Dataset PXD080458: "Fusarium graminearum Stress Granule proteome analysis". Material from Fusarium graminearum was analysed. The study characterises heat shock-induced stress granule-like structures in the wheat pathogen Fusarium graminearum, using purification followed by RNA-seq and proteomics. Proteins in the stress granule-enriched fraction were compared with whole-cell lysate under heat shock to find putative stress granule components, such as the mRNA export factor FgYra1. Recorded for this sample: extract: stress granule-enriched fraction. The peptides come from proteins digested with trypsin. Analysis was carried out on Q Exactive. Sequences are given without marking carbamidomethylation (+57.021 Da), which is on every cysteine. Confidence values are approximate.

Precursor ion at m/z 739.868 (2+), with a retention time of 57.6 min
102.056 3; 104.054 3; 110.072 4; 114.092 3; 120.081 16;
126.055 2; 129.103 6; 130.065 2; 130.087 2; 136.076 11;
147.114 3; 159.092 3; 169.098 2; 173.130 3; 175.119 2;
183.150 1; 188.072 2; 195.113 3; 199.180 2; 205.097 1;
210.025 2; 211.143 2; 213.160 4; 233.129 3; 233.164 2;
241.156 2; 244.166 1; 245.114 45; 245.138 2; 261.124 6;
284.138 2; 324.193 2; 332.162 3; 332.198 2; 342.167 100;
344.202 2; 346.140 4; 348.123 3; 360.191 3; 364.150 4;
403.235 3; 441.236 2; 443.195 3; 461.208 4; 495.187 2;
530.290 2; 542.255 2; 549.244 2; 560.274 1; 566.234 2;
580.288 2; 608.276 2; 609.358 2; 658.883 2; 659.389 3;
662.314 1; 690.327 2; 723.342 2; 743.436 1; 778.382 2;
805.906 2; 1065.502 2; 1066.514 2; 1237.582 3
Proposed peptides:
- FSEMLVAPYVPPE, near certain
Modified residues: none
Elemental formula: C70H103N13O20S
Intensity explained: 72%
Taxon: Gibberella zeae
Precursor neutral mass: 1477.721 Da
Order not fixed by the main ion series: F1-E3, V6-A7, P8-Y9, P12-E13
Labelled peaks: 245.114 y2, 342.167 y3, 441.236 y4, 364.150 b3, 495.187 b4, 608.276 b5, 778.382 b7, 346.140 b3-H2O, 169.098 internal AP, 195.113 internal PP, 213.160 internal LV, 233.129 internal PY-CO, 261.124 internal PY, 332.162 internal APY, 344.202 internal MLV, 348.123 internal SEM, 360.191 internal PYV, 461.208 internal SEML, 102.056 immonium E, 104.054 immonium M, 120.081 immonium F, 136.076 immonium Y